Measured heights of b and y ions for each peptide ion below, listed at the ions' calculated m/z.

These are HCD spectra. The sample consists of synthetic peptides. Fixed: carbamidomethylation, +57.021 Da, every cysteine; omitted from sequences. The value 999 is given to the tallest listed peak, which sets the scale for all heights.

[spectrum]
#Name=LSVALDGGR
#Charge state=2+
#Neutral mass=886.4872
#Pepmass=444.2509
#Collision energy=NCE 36
m/z;Relative intensity;Ion
175.119;125;y1
201.123;236;b2
232.140;16;y2
289.162;999;y3
300.192;29;b3
371.229;17;b4
404.189;299;y4
517.273;413;y5
588.310;810;y6
687.378;361;y7
774.410;395;y8

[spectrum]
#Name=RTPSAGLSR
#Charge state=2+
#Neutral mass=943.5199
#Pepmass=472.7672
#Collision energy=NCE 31
m/z;Relative intensity;Ion
175.119;613;y1
258.156;106;b2
344.193;130;y7^2
385.711;40;b8^2
394.717;37;y8^2
432.257;34;y4
442.241;270;b4
503.294;44;y5
513.278;57;b5
570.299;328;b6
590.326;120;y6
683.383;385;b7
687.378;999;y7
770.416;403;b8
788.426;666;y8

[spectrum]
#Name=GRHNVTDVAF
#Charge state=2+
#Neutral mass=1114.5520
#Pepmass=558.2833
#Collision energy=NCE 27
m/z;Relative intensity;Ion
166.086;190;y1
214.130;9;b2
237.123;177;y2
282.654;38;b5^2
333.178;38;b6^2
336.192;11;y3
351.189;12;b3
390.691;999;b7^2
440.225;658;b8^2
451.219;3;y4
465.232;22;b4
475.744;404;b9^2
552.266;6;y5
564.300;74;b5
665.348;35;b6
780.375;286;b7
879.443;181;b8
902.437;3;y8
950.480;116;b9

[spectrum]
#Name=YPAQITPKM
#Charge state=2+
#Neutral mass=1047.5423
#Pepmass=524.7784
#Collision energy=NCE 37
m/z;Relative intensity;Ion
150.058;185;y1
261.123;271;b2
278.153;312;y2
332.160;74;b3
375.206;999;y3
443.247;207;y8^2
460.219;195;b4
476.254;325;y4
573.303;127;b5
589.338;79;y5
674.351;85;b6
717.396;147;y6
771.404;64;b7
788.433;399;y7
885.486;171;y8

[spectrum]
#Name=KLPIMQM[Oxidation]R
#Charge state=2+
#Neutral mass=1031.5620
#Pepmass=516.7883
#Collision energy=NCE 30
m/z;Relative intensity;Ion
175.119;55;y1
242.186;192;b2
291.130;2;y4^2
322.154;9;y2
339.239;5;b3
347.672;5;y5^2
396.199;999;y6^2
450.213;37;y3
452.323;5;b4
452.741;87;y7^2
581.253;222;y4
583.364;3;b5
694.337;81;y5
791.390;858;y6
904.474;73;y7

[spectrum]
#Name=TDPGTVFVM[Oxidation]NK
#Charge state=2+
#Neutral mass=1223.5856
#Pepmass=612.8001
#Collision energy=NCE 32
m/z;Relative intensity;Ion
147.113;40;y1
217.082;157;b2
261.156;88;y2
314.135;3;b3
327.668;9;y5^2
371.156;30;b4
377.202;14;y6^2
408.191;166;y3
472.204;27;b5
504.763;999;y9^2
507.260;176;y4
562.276;13;y10^2
571.272;26;b6
654.328;485;y5
718.341;11;b7
753.396;200;y6
854.444;143;y7
911.466;266;y8
1008.518;178;y9
1123.545;3;y10

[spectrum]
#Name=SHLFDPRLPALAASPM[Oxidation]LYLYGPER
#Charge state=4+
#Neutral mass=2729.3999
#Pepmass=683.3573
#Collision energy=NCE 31
m/z;Relative intensity;Ion
175.119;92;y1
225.098;255;b2
304.162;28;y2
311.153;22;y5^2
338.182;201;b3
367.695;27;y6^2
401.214;121;y3
458.236;639;y4
567.806;31;b10^2
574.299;106;b16^3
600.278;615;b5
621.299;999;y5
624.348;110;b11^2
627.813;221;y10^2
659.867;211;b12^2
666.349;46;b18^3
695.385;303;b13^2
734.383;643;y6
738.902;425;b14^2
758.398;26;b20^3
787.428;63;b15^2
860.946;422;b16^2
897.446;353;y7
917.488;193;b17^2
966.516;38;b8
999.019;54;b18^2
1010.531;189;y8
1389.764;40;b13
1476.796;49;b14

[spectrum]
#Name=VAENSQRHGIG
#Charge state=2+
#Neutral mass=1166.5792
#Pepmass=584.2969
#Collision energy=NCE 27
m/z;Relative intensity;Ion
171.113;369;b2
246.145;56;y3
300.155;64;b3
383.204;134;y4
434.723;150;y8^2
461.728;340;b8^2
490.239;999;b9^2
499.244;548;y9^2
534.763;702;y10^2
539.305;116;y5
546.781;625;b10^2
667.363;82;y6
754.395;156;y7
785.390;158;b7
868.438;278;y8
922.449;163;b8
979.470;70;b9
997.481;300;y9
1068.518;65;y10

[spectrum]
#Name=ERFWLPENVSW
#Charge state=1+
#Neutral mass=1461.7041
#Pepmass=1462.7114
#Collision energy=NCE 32
m/z;Relative intensity;Ion
286.151;224;b2
619.299;195;b4
731.336;999;y6
732.383;519;b5
958.478;647;b7
1072.521;189;b8
1258.621;229;b10
1333.669;478;y10